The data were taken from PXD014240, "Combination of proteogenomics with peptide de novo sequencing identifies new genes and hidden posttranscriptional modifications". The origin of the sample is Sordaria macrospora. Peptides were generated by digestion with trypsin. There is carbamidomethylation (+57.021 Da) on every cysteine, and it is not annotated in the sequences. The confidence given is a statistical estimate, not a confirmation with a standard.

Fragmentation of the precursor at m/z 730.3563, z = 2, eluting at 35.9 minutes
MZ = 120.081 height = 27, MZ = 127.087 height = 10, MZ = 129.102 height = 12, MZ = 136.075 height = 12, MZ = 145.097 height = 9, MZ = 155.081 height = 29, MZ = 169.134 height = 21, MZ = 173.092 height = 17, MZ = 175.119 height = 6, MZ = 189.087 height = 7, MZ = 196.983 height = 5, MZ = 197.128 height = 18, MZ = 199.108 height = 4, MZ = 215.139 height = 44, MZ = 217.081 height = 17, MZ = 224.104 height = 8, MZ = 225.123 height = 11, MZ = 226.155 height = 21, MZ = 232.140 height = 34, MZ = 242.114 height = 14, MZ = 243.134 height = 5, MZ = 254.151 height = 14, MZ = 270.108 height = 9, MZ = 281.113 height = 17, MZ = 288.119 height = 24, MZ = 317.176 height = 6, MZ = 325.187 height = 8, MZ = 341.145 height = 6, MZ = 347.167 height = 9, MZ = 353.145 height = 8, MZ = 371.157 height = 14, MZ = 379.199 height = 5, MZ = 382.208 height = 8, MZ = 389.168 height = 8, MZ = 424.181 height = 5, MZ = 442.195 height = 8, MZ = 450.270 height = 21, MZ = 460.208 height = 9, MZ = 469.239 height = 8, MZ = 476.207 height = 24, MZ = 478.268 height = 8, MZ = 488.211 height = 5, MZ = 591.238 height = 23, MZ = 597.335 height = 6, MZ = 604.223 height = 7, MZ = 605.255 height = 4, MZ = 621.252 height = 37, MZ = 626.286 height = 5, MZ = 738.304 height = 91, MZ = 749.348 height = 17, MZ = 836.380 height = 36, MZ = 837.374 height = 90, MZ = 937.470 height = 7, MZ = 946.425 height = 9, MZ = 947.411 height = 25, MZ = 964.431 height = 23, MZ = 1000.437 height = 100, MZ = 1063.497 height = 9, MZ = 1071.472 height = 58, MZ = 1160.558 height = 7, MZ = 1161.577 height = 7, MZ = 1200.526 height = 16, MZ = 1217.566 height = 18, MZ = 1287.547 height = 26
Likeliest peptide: EIGPVQSKPENFD, secure, 99%
Modified residues: none
Precursor mass error: -0.7 ppm
Intensity explained: 31%
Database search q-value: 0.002
Organism: Sordaria macrospora
Precursor neutral mass: 1458.698 Da
Termini: one end was not made by the enzyme
Stretches of unproven order: E1-I2, P9-N11, F12-D13
Labelled peaks:
MZ = 120.081 height = 27 ion = Imm-F, MZ = 127.087 height = 10 ion = n/a, MZ = 129.102 height = 12 ion = n/a, MZ = 136.075 height = 12 ion = n/a, MZ = 145.097 height = 9 ion = n/a, MZ = 155.081 height = 29 ion = n/a, MZ = 169.134 height = 21 ion = n/a, MZ = 173.092 height = 17 ion = n/a, MZ = 175.119 height = 6 ion = n/a, MZ = 189.087 height = 7 ion = n/a, MZ = 196.983 height = 5 ion = n/a, MZ = 197.128 height = 18 ion = n/a, MZ = 199.108 height = 4 ion = n/a, MZ = 215.139 height = 44 ion = a2, MZ = 217.081 height = 17 ion = n/a, MZ = 224.104 height = 8 ion = n/a, MZ = 225.123 height = 11 ion = b2-H2O, MZ = 226.155 height = 21 ion = n/a, MZ = 232.140 height = 34 ion = n/a, MZ = 242.114 height = 14 ion = n/a, MZ = 243.134 height = 5 ion = b2, MZ = 254.151 height = 14 ion = internal-GPV, MZ = 270.108 height = 9 ion = n/a, MZ = 281.113 height = 17 ion = y2, MZ = 288.119 height = 24 ion = n/a, MZ = 317.176 height = 6 ion = n/a, MZ = 325.187 height = 8 ion = internal-PVQ, MZ = 341.145 height = 6 ion = internal-PEN, MZ = 347.167 height = 9 ion = n/a, MZ = 353.145 height = 8 ion = n/a, MZ = 371.157 height = 14 ion = n/a, MZ = 379.199 height = 5 ion = b4-H2O, MZ = 382.208 height = 8 ion = internal-GPVQ, MZ = 389.168 height = 8 ion = n/a, MZ = 424.181 height = 5 ion = n/a, MZ = 442.195 height = 8 ion = n/a, MZ = 450.270 height = 21 ion = n/a, MZ = 460.208 height = 9 ion = n/a, MZ = 469.239 height = 8 ion = internal-KPEN, MZ = 476.207 height = 24 ion = n/a, MZ = 478.268 height = 8 ion = b5-H2O, MZ = 488.211 height = 5 ion = internal-PENF, MZ = 591.238 height = 23 ion = n/a, MZ = 597.335 height = 6 ion = n/a, MZ = 604.223 height = 7 ion = y5-NH3, MZ = 605.255 height = 4 ion = n/a, MZ = 621.252 height = 37 ion = y5, MZ = 626.286 height = 5 ion = n/a, MZ = 738.304 height = 91 ion = n/a, MZ = 749.348 height = 17 ion = y6, MZ = 836.380 height = 36 ion = y7, MZ = 837.374 height = 90 ion = n/a, MZ = 937.470 height = 7 ion = n/a, MZ = 946.425 height = 9 ion = y8-H2O, MZ = 947.411 height = 25 ion = y8-NH3, MZ = 964.431 height = 23 ion = y8, MZ = 1000.437 height = 100 ion = n/a, MZ = 1063.497 height = 9 ion = y9, MZ = 1071.472 height = 58 ion = n/a, MZ = 1160.558 height = 7 ion = y10, MZ = 1161.577 height = 7 ion = b11-H2O, MZ = 1200.526 height = 16 ion = n/a, MZ = 1217.566 height = 18 ion = y11, MZ = 1287.547 height = 26 ion = n/a